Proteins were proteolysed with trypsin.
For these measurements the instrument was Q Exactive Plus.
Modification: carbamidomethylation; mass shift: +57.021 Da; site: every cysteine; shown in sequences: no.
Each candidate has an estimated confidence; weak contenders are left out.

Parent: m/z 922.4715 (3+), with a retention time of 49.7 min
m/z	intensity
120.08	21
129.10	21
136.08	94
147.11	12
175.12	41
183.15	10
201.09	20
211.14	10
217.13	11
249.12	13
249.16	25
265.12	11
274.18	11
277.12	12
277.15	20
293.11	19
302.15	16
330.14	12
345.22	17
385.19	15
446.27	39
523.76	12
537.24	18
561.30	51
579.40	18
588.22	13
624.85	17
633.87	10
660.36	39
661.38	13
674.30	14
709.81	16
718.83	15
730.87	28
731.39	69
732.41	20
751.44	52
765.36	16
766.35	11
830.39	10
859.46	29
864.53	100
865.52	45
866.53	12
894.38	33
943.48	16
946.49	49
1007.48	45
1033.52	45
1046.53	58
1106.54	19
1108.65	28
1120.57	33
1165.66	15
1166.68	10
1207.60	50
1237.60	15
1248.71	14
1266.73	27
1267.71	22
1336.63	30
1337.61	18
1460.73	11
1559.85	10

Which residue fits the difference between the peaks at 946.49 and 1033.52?
The separation is 87.03, consistent with serine (S) at residue mass 87.03.

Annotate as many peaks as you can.
y1 (175.12) | y2 (274.18) | y3 (345.22) | y4 (446.27) | y5 (561.30) | y6 (660.36) | y7 (731.39) | y8 (859.46) | y9 (946.49) | y10 (1033.52) | y11 (1120.57) | y12 (1207.60) | y13 (1336.63) | b5 (579.40) | b7 (751.44) | b8 (864.53) | b10 (1108.65) | b11 (1165.66) | b12 (1266.73) | b12++ (633.87) | b12-H2O (1248.71) | b12-H2O++ (624.85) | b24-H2O++ (1237.60) | int PL-CO (183.15) | int PL (211.14) | int TY (265.12) | int YE (293.11) | int PFG (302.15) | immonium F (120.08) | immonium Y (136.08)

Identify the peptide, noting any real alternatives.
RPLLVGDLPFGTYESSSSQAVDTAVR
Estimated probability: 0.99